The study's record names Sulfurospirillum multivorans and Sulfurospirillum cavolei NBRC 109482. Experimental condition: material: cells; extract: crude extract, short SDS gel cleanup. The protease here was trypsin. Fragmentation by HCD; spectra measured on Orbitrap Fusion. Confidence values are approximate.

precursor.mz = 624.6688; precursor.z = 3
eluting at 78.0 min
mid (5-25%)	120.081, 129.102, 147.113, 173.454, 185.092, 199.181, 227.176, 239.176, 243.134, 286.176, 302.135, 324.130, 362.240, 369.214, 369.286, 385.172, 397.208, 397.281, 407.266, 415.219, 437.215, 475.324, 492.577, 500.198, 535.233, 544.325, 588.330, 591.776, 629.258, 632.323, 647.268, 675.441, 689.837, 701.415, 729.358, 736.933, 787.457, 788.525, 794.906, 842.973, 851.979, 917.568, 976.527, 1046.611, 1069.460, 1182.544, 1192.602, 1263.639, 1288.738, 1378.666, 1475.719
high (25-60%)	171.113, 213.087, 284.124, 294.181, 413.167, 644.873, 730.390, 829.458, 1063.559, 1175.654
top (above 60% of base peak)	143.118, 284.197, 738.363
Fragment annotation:
147.113 → y1
294.181 → y2
407.266 → y3
544.325 → y4
730.390 → y6
829.458 → y7
976.527 → y8
1063.559 → y9
1192.602 → y10
1263.639 → y11
632.323 → y11^2
1378.666 → y12
689.837 → y12^2
1475.719 → y13
738.363 → y13^2
794.906 → y14^2
171.113 → b2
284.197 → b3
397.281 → b4
129.102 → y1-18
729.358 → y13-18^2
143.118 → a2
369.286 → a4
185.092 → internal PD-28
199.181 → internal LL-28
213.087 → internal PD
227.176 → internal LL
284.124 → internal PDA
324.130 → internal GEH
397.208 → internal LPDA
413.167 → internal PDAE
437.215 → internal GEHI
500.198 → internal PDAES
647.268 → internal PDAESF
120.081 → immonium F
ID: LGLLPDAESFVGEHIFK
Reliability: very high, 99%
PTMs: none; Monoisotopic mass: 1870.9829 Da; Mass error: +0.9 ppm; Backbone bonds with an ion: 14 of 16; Protein match: Isoleucine--tRNA ligase (ileS, A0AA86E1M9); Position in protein: 364-380; Organism: Sulfurospirillum multivorans; Precursor neutral mass: 1870.985 Da